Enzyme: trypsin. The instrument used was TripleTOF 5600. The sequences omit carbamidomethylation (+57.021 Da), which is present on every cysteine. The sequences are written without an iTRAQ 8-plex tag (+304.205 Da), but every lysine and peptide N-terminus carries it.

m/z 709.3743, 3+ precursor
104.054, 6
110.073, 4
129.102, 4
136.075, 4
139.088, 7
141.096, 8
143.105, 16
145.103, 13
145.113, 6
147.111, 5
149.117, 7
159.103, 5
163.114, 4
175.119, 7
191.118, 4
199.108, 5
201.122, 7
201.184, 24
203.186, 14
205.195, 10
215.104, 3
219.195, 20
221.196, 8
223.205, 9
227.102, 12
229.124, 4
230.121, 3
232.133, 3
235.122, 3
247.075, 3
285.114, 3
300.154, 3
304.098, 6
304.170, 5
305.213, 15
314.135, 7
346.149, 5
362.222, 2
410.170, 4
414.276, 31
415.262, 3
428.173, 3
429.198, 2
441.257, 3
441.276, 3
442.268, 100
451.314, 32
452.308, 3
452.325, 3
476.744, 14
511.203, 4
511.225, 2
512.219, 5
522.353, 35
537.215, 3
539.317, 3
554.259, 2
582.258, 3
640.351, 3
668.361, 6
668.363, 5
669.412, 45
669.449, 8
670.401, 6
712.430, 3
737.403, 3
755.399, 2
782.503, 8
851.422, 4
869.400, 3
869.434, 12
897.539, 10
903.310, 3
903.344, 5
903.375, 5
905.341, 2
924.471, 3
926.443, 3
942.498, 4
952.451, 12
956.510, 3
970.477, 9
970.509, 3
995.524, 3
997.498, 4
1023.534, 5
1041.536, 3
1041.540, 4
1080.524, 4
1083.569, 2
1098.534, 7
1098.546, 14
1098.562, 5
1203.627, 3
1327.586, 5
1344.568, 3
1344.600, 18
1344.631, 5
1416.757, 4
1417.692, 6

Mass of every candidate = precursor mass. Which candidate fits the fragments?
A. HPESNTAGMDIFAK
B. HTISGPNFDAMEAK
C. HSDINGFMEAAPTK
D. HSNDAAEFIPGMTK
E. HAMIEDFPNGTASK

Choose A, HPESNTAGMDIFAK.

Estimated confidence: 0.99
Interpreted peaks:
451.314 y1
522.353 y2
669.412 y3
782.503 y4
897.539 y5
442.268 b1
539.317 b2
668.363 b3
755.399 b4
869.434 b5
970.477 b6
1041.536 b7
1098.546 b8
1344.631 b10
737.403 b4-H2O
851.422 b5-H2O
476.744 b6-H2O(2+)
1023.534 b7-H2O
1080.524 b8-H2O
1327.586 b10-NH3
414.276 a1
199.108 int(PE-CO)
227.102 int(PE)
247.075 int(MD)
314.135 int(PES)
428.173 int(PESN)
104.054 imm(M)
110.073 imm(H)
305.213 intact tag